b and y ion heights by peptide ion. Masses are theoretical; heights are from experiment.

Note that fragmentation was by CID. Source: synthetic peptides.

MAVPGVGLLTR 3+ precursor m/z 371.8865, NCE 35
175.119	7	y1
195.129	3	y3(2+)
203.085	1	b2
251.671	9	y4(2+)
276.167	22	y2
280.182	48	y5(2+)
302.153	3	b3
358.227	2	y7(2+)
389.251	100	y3
399.206	1	b4
406.753	6	y8(2+)
456.228	35	b5
456.287	35	y9(2+)
502.335	9	y4
555.296	67	b6
559.356	25	y5
612.317	55	b7
725.401	7	b8

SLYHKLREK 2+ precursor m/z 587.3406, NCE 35
201.123	4	b2
273.174	7	y4(2+)
276.155	3	y2
364.187	4	b3
405.751	41	y6(2+)
432.257	38	y3
449.767	14	b7(2+)
487.283	100	y7(2+)
501.246	26	b4
514.288	48	b8(2+)
543.825	13	y8(2+)
545.341	70	y4
629.341	21	b5
673.436	61	y5
742.425	18	b6
810.494	38	y6
898.526	13	b7
973.558	15	y7
1027.568	11	b8

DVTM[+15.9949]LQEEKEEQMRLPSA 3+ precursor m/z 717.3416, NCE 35
215.103	2	b2
272.166	1	y5(2+)
274.140	10	y3
316.150	2	b3
387.224	4	y4
463.186	1	b4
466.237	1	y8(2+)
543.325	6	y5
545.758	4	b9(2+)
576.270	4	b5
594.806	5	y10(2+)
610.279	11	b10(2+)
674.365	11	y6
674.800	11	b11(2+)
704.328	9	b6
723.848	1	y12(2+)
738.830	4	b12(2+)
787.878	7	y13(2+)
802.424	8	y7
804.350	11	b13(2+)
833.371	4	b7
844.420	5	y14(2+)
882.401	14	b14(2+)
917.937	4	y15(2+)
931.467	4	y8
938.943	100	b15(2+)
962.414	3	b8
968.461	24	y16(2+)
987.469	2	b16(2+)
1017.995	2	y17(2+)
1030.985	5	b17(2+)
1060.509	1	y9
1090.509	1	b9
1188.604	1	y10
1219.551	1	b10
1348.594	1	b11
1476.652	1	b12

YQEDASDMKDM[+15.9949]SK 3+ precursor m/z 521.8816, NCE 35
147.113	1	y1
234.145	1	y2
292.129	14	b2
312.655	1	y5(2+)
378.175	16	y6(2+)
381.180	2	y3
421.172	2	b3
435.688	1	y7(2+)
479.204	2	y8(2+)
496.207	3	y4
514.723	7	y9(2+)
536.199	1	b4
572.236	6	y10(2+)
592.232	1	b10(2+)
607.236	1	b5
624.302	1	y5
636.758	100	y11(2+)
665.750	1	b11(2+)
694.268	1	b6
700.787	9	y12(2+)
709.266	1	b12(2+)
755.343	1	y6
809.295	3	b7
870.370	1	y7
940.335	1	b8
957.402	1	y8
1028.439	1	y9
1068.430	1	b9

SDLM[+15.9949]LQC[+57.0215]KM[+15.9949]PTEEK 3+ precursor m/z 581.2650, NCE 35
203.066	9	b2
203.103	9	y3(2+)
253.626	1	y4(2+)
276.155	13	y2
316.150	8	b3
405.198	2	y3
439.718	1	y7(2+)
463.186	17	b4
496.731	5	b8(2+)
506.246	3	y4
519.733	37	y8(2+)
570.248	39	b9(2+)
583.763	1	y9(2+)
603.298	66	y5
618.775	2	b10(2+)
640.305	52	y10(2+)
669.299	3	b11(2+)
704.328	13	b6
713.822	100	y11(2+)
733.820	17	b12(2+)
750.334	12	y6
770.364	96	y12(2+)
798.341	8	b13(2+)
827.878	18	y13(2+)
864.359	6	b7
878.429	1	y7
992.454	10	b8
1038.459	1	y8
1139.489	3	b9
1166.518	1	y9
1236.542	1	b10
1279.602	1	y10

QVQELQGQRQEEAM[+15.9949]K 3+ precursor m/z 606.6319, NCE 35
183.096	4	y3(2+)
228.134	4	b2
294.148	2	y2
312.139	1	y5(2+)
356.193	1	b3
365.185	8	y3
376.168	1	y6(2+)
454.219	16	y7(2+)
485.235	1	b4
494.228	8	y4
518.248	9	y8(2+)
534.283	1	b9(2+)
546.759	100	y9(2+)
598.313	3	b10(2+)
598.320	3	b5
610.788	2	y10(2+)
623.271	3	y5
662.834	1	b11(2+)
667.330	66	y11(2+)
726.378	1	b6
727.355	2	b12(2+)
731.851	68	y12(2+)
751.329	6	y6
762.874	1	b13(2+)
795.881	89	y13(2+)
845.415	3	y14(2+)
907.430	1	y7
911.458	1	b8
1035.489	1	y8
1092.510	1	y9
1220.569	1	y10

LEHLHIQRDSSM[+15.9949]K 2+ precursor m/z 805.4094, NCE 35
370.174	4	y6(2+)
380.193	49	b3
381.180	16	y3
468.212	27	y4
490.745	1	y8(2+)
493.277	36	b4
514.293	1	b8(2+)
559.275	6	y9(2+)
571.807	11	b9(2+)
583.239	4	y5
615.323	9	b10(2+)
615.817	9	y10(2+)
630.336	37	b5
658.839	21	b11(2+)
684.346	100	y11(2+)
732.357	56	b12(2+)
739.340	42	y6
743.420	50	b6
748.867	21	y12(2+)
867.399	30	y7
871.478	26	b7
980.483	29	y8
1027.580	17	b8
1117.542	62	y9
1142.607	70	b9
1229.639	9	b10
1230.626	31	y10
1367.685	2	y11
1463.706	8	b12

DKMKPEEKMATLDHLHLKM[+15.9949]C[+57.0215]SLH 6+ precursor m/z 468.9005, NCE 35
168.426	1	b4(3+)
178.600	1	y3(2+)
200.777	1	b5(3+)
243.792	3	b6(3+)
258.615	1	y4(2+)
264.456	1	y6(3+)
286.806	2	b7(3+)
300.662	3	b5(2+)
302.151	1	y7(3+)
329.504	6	b8(3+)
347.837	19	y8(3+)
365.184	30	b6(2+)
375.170	9	b3
396.863	10	b10(3+)
429.705	9	b7(2+)
430.546	12	b11(3+)
469.560	2	y11(3+)
503.265	18	b4
507.255	100	y12(3+)
516.224	22	y4
521.252	62	y8(2+)
540.938	45	y13(3+)
552.269	27	b14(3+)
559.273	20	b9(2+)
577.794	90	y9(2+)
589.964	12	b15(3+)
594.791	7	b10(2+)
600.317	7	b5
608.297	11	y15(3+)
635.650	9	b16(3+)
645.315	5	b11(2+)
646.324	7	y10(2+)
663.259	8	y5
673.345	5	b17(3+)
701.857	6	b12(2+)
703.837	8	y11(2+)
729.360	6	b6
737.024	4	y18(3+)
759.371	18	b13(2+)
760.379	12	y12(2+)
769.375	3	y19(3+)
791.354	3	y6
810.903	1	y13(2+)
818.398	2	b20(3+)
827.900	6	b14(2+)
846.421	1	y14(2+)
847.409	1	b21(3+)
858.403	4	b7
884.442	1	b15(2+)
898.451	1	y22(3+)
904.438	2	y7
911.942	1	y15(2+)
952.971	1	b16(2+)
986.498	1	b8
1009.514	1	b17(2+)
1040.510	1	y17(2+)
1041.497	1	y8
1073.561	1	b18(2+)
1117.538	1	b9
1153.558	1	y19(2+)
1154.581	1	y9
1188.575	1	b10
1217.606	1	y20(2+)
1289.623	1	b11
1291.640	1	y10

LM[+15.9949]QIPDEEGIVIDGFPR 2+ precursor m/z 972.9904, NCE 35
272.172	1	y2
389.185	13	b3
419.240	1	y3
476.262	14	y4
487.277	1	y9(2+)
502.269	23	b4
591.289	10	y5
599.322	1	b5
616.320	1	y11(2+)
704.373	11	y6
714.349	2	b6
722.359	4	y13(2+)
778.901	2	y14(2+)
803.441	17	y7
842.931	6	y15(2+)
843.392	7	b7
916.448	3	y16(2+)
916.525	3	y8
973.547	1	y9
1029.456	1	b9
1102.589	5	y10
1142.540	9	b10
1231.632	4	y11
1241.608	6	b11
1346.659	2	y12
1354.692	6	b12
1443.711	100	y13
1469.719	4	b13
1526.741	1	b14
1556.796	4	y14
1673.809	4	b15
1684.854	3	y15
1770.862	1	b16